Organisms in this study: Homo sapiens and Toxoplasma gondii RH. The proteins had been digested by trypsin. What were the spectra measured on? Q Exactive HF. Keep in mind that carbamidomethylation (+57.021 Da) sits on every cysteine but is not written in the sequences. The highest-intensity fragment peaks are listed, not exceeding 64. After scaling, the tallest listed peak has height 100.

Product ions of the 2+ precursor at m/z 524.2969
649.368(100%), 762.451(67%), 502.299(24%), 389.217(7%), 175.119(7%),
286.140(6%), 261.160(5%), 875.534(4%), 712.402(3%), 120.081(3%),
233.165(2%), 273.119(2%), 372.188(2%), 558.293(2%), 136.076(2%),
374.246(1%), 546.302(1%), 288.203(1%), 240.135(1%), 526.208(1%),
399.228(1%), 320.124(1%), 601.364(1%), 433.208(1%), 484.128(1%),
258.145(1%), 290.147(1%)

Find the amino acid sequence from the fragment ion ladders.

From precursor m/z 524.2969 and charge 2+, the neutral mass comes to 1046.579 Da.

Reading from the C-terminal end, the y series starts at water plus a proton (19.018):
y1 175.119: +156.101 = R
y2 290.147: +115.028 = D
y3 389.217: +99.070 = V
y4 502.299: +113.082 = L/I
y5 649.368: +147.069 = F
y6 762.451: +113.083 = L/I
y7 875.534: +113.083 = L/I
End of the y ladder to MH+: 172.05 = a gap, perhaps D + G

Start at 1.007 (a proton) and follow the b series from the N-terminus:
b? 286.140: +285.133 = a gap, perhaps E + R, or V + W
b? 399.228: +113.088 = L/I

From these steps alone: <gap 172.05>LLFLVDR. L stands for leucine or isoleucine, which have the same mass.

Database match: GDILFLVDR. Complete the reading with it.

172.05 Da is GD, whose residues add up to 172.048.
Total: 1046.576 Da calculated, 1046.579 Da from the precursor.

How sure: almost certain, 99%
Explained peaks: 649.368 y(5); 762.451 y(6); 502.299 y(4); 389.217 y(3); 175.119 y(1); 286.140 b(3); 261.160 internal LF; 875.534 y(7); 120.081 imm(F); 233.165 internal LF-CO; 273.119 y(2)-NH3; 372.188 y(3)-NH3; 374.246 internal ILF; 399.228 b(4); 258.145 a(3); 290.147 y(2)